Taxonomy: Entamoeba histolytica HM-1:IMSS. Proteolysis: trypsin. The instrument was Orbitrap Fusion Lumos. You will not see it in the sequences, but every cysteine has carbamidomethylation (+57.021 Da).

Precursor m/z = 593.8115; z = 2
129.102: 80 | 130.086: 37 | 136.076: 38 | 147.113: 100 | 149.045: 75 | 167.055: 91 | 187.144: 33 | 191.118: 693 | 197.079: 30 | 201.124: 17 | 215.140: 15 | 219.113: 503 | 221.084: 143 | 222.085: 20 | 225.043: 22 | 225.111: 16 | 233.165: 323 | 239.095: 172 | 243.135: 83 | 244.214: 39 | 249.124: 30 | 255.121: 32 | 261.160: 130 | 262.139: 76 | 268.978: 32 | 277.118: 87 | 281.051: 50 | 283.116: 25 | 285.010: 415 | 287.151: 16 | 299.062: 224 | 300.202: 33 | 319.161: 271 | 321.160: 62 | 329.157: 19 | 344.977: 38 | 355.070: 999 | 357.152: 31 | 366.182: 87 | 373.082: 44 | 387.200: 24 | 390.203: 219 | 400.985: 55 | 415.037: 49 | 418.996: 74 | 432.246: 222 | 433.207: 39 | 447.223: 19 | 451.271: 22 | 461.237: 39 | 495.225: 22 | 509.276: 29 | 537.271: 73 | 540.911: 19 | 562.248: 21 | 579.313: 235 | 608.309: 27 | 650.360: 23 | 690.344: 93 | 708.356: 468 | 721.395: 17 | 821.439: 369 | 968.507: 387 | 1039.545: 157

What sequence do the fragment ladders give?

The 2+ precursor ion, m/z 593.8115, has neutral mass 1185.608 Da.

We read the y series from the C-terminus, starting from water plus a proton (19.018):
y1 147.113: +128.095 = K
y2 262.139: +115.026 = D
y3 319.161: +57.022 = G
y4 432.246: +113.085 = L/I
y5 579.313: +147.067 = F
y6 708.356: +129.043 = E
y7 821.439: +113.083 = L/I
y8 968.507: +147.068 = F
y9 1039.545: +71.038 = A
Step from the final y ion to the whole peptide (MH+): 147.07 = F

b-ion series, N-terminus onward, starting at 1.007 (a proton):
b2 219.113: +218.106 = perhaps A + F (order unknown)
b3 366.182: +147.069 = F
b5 608.309: +242.127 = perhaps E + L/I, or K + N (order unknown)

Result: FAFIEFIGDK, 1185.607 Da (calculated). The mass differences alone cannot distinguish L from I.

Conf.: 0.99
What each peak is: 147.113 [y1], 262.139 [y2], 319.161 [y3], 432.246 [y4], 579.313 [y5], 708.356 [y6], 821.439 [y7], 968.507 [y8], 1039.545 [y9], 219.113 [b2], 366.182 [b3], 608.309 [b5], 129.102 [y1-H2O], 130.086 [y1-NH3], 690.344 [y6-H2O], 191.118 [a2], 215.140 [int(IE-CO)], 233.165 [int(FI-CO)], 243.135 [int(IE)], 249.124 [int(EF-CO)], 261.160 [int(FI)], 277.118 [int(EF)], 390.203 [int(FIE)], 433.207 [int(FIGD)], 447.223 [int(EFIG)], 461.237 [int(AFIE)], 537.271 [int(FIEF)]